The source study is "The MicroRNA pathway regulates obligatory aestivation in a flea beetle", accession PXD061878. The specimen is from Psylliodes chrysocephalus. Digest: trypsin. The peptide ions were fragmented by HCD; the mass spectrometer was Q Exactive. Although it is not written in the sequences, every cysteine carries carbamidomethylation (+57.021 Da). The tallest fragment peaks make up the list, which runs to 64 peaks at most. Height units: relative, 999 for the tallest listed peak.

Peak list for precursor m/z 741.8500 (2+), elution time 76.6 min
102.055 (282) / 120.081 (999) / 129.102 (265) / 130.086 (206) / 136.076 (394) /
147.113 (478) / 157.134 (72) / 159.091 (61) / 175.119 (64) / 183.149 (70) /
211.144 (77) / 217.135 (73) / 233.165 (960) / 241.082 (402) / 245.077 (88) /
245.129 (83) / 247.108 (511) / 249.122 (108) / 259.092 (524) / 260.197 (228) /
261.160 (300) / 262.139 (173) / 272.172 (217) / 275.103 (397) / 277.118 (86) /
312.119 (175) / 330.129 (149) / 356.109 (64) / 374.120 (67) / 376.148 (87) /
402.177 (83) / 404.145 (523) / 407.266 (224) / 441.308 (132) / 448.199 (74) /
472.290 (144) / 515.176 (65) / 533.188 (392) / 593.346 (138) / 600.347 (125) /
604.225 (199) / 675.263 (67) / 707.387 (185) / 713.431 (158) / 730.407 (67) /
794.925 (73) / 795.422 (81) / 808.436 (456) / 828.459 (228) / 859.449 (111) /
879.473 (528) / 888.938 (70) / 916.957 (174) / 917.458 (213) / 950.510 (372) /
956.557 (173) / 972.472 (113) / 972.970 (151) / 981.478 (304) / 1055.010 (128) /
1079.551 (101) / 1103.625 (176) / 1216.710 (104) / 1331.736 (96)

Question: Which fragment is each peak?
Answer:
mz,ion
147.11,y1
260.20,y2
407.27,y3
593.35,y4
707.39,y5
808.44,y6
879.47,y7
950.51,y8
1079.55,y9
275.10,b2
404.15,b3
533.19,b4
604.23,b5
675.26,b6
129.10,y1-18
130.09,y1-17
515.18,b4-18
247.11,a2
376.15,a3
233.17,int. FI-28
241.08,int. EE-18
259.09,int. EE
261.16,int. FI
312.12,int. EEA-18
330.13,int. EEA
402.18,int. TNW
448.20,int. NWF
102.06,Imm-E
120.08,Imm-F
136.08,Imm-Y
159.09,Imm-W

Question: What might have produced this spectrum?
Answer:
1. (pyro)-QYEEAATNWFIK (almost certain, 99%)

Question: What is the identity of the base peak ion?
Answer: That's Imm-F at m/z 120.081, in other words the immonium ion of phenylalanine.

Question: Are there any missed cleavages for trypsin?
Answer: Count: 0.